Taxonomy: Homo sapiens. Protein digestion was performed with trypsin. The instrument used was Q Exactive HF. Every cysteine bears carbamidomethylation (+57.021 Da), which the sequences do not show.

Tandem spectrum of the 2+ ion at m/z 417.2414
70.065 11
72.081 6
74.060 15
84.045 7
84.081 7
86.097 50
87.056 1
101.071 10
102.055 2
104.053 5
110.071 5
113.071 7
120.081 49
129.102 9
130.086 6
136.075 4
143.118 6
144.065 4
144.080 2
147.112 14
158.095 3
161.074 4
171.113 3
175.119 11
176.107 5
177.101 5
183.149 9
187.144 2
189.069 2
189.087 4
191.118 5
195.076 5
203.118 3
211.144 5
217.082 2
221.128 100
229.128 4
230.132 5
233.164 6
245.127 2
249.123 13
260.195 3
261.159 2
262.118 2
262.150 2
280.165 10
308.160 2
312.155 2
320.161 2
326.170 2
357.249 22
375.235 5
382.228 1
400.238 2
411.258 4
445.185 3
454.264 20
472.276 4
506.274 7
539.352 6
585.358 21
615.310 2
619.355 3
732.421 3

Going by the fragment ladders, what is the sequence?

The neutral mass calculated from the precursor m/z 417.2414 and charge 2+ is 832.468 Da.

Reading the y ions from the C-terminus, with water plus a proton (19.018) as the start:
y1 147.112: +128.094 = K
y2 260.195: +113.083 = L/I
y3 357.249: +97.054 = P
y4 472.276: +115.027 = possibly D
y5 585.358: +113.082 = L/I
y6 732.421: +147.063 = F
Remaining mass between the last y ion and MH+: 101.05 = T

That gives TFL[115.027 Da]PLK; these steps do not settle the rest. Leu and Ile weigh the same, so both are written L.

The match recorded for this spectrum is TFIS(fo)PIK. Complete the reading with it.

- S(fo): calculated 115.027, observed 115.027
Total: 832.469 Da calculated, 832.468 Da from the precursor.

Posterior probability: 90%
Fragment assignments: 70.07 imm P, 74.06 a1, 84.08 imm K-NH3, 86.10 imm L/I, 120.08 imm F, 129.10 y1-H2O, 130.09 y1-NH3, 147.11 y1, 183.15 PI-CO internal, 211.14 PI internal, 221.13 a2, 233.16 FI-CO internal, 249.12 b2, 260.20 y2, 261.16 FI internal, 308.16 IS(fo)P-H2O internal, 326.17 IS(fo)P internal, 357.25 y3, 454.26 y4-H2O, 472.28 y4, 585.36 y5, 732.42 y6